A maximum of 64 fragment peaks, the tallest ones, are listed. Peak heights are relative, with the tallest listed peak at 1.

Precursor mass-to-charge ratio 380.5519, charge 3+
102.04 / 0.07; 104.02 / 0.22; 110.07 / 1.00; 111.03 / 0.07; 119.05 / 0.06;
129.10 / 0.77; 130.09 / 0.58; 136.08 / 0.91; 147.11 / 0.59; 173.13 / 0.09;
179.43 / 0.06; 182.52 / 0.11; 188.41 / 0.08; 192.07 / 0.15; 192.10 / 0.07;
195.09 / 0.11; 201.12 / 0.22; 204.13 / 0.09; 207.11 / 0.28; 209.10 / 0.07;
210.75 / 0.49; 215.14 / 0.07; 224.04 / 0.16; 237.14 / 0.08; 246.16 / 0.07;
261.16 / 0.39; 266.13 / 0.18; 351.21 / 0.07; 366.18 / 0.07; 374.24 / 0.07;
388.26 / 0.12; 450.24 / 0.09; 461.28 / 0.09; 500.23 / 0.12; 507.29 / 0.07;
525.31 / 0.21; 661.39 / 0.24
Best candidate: IEVHSLSIGGK - very high, 99%
PTMs: none
Formula: C50H86N14O16
Precursor mass error: -0.7 ppm
Share of listed intensity explained: 48%
Backbone bonds with an ion: 6 of 10
Organism: Bacillus subtilis
Neutral mass: 1138.634 Da
Order taken from the database: I1-H4, S5-L6
Peak identities: H immonium at 110.07, y1-H2O at 129.10, y1 at 147.11, y1-NH3 at 130.09, y3 at 261.16, y7 at 661.39, y2 at 204.13, y5 at 461.28, internal-EVH at 366.18, y4 at 374.24, a2 at 215.14

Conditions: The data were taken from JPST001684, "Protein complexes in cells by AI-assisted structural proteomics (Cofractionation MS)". Sample from Bacillus subtilis subsp. subtilis str. 168. Recorded for this sample: strain: 168. Proteins were digested with trypsin. Run on Q Exactive.